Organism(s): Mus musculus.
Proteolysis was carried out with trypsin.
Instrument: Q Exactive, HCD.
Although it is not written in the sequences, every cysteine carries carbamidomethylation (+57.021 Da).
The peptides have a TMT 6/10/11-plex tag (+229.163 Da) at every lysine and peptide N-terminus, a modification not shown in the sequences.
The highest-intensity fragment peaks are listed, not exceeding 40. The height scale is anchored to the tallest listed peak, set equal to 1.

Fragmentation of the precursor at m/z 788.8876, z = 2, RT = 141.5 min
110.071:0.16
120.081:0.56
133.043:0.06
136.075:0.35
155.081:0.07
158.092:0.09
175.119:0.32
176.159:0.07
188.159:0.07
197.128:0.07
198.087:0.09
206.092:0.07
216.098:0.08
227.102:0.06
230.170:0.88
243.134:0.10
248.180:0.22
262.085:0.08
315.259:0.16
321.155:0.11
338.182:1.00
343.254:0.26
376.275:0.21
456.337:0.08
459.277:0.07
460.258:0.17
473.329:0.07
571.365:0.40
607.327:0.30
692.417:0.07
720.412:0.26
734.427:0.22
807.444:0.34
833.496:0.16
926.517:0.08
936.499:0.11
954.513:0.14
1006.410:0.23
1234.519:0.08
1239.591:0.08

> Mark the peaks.
175.119 → y1 +R
338.182 → y2 +Y
1006.410 → y7
1234.519 → y9 +LD
343.254 → b1 +L
456.337 → b2 +L
571.365 → b3 +D
734.427 → b4 +Y
833.496 → b5 +V
1239.591 → b8 +MCD
158.092 → y1-NH3
321.155 → y2-NH3
315.259 → a1
133.043 → Imm-C(cam)
136.075 → Imm-Y
230.170 → cleaved tag

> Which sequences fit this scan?
LLDYVMCDYR - 0.99

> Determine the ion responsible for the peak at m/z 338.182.
m/z 338.182: y2, the last 2 residues (YR), charge 1+.

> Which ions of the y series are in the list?
y1, y2, y7 and y9.

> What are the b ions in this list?
b1, b2, b3, b4, b5 and b8.

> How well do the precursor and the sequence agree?
Calculated m/z: 788.8887; error: -1.4 ppm.